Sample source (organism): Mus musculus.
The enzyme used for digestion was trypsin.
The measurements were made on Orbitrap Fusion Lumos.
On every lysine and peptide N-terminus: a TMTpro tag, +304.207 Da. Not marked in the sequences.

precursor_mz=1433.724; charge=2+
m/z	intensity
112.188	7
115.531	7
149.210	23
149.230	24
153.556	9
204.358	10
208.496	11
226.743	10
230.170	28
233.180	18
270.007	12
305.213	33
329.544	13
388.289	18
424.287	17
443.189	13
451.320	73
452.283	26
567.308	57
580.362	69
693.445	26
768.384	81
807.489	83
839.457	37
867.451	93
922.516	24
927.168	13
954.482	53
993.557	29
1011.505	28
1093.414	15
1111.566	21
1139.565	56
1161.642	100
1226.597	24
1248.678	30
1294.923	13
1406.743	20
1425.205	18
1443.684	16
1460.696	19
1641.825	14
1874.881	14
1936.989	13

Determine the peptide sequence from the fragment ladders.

Since the precursor at m/z 1433.724 has charge 2+, its neutral mass is 2865.433 Da.

In the y series, reading runs from the C-terminus and begins at water plus a proton (19.018):
y1 451.320: +432.302 = K(+304.21)
y2 580.362: +129.042 = E
y3 693.445: +113.083 = L/I
y4 807.489: +114.044 = N
y5 922.516: +115.027 = D
y6 993.557: +71.041 = A
y8 1161.642: +168.085 = a gap that could be A + P
y9 1248.678: +87.036 = S
y11 1406.743: +158.065 = a gap that could be A + S, or G + T
Taking the last y ion from MH+ leaves 1459.70 = an unresolved gap

Reading the b ions from the N-terminus, with a proton (1.007) as the start:
b1 452.283: +451.276 = F with the terminal +304.21
b2 567.308: +115.025 = D
b4 768.384: +201.076 = a gap that could be N + S
b5 867.451: +99.067 = V
b6 954.482: +87.031 = S
b7 1011.505: +57.023 = G
b8 1139.565: +128.060 = Q
b9 1226.597: +87.032 = S
b11 1460.696: +234.099 = a gap that could be A + Y, or F + S, or H + P

Result: FD<201.076>VSGQS<234.099><158.065>S<168.085>ADNLEK, incomplete where a mass is shown. Any L could be I.

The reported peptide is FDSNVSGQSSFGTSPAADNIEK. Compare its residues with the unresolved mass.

The gap of 201.076 is SN, calculated 201.075.
The gap of 234.099 is SF, calculated 234.100.
The gap of 158.065 is GT, calculated 158.069.
The gap of 168.085 is PA, calculated 168.090.
Peptide mass: 2865.428 Da (calculated).

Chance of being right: 99%
What each peak is:
1161.642,y8
867.451,b5
807.489,y4
768.384,b4
451.320,y1
580.362,y2
567.308,b2
1139.565,b8
954.482,b6
839.457,a5
305.213,tag ion
1248.678,y9
993.557,y6
1011.505,b7
452.283,b1
693.445,y3
922.516,y5
1226.597,b9
1111.566,a8
1406.743,y11
1460.696,b11
1425.205,p-NH3++
424.287,a1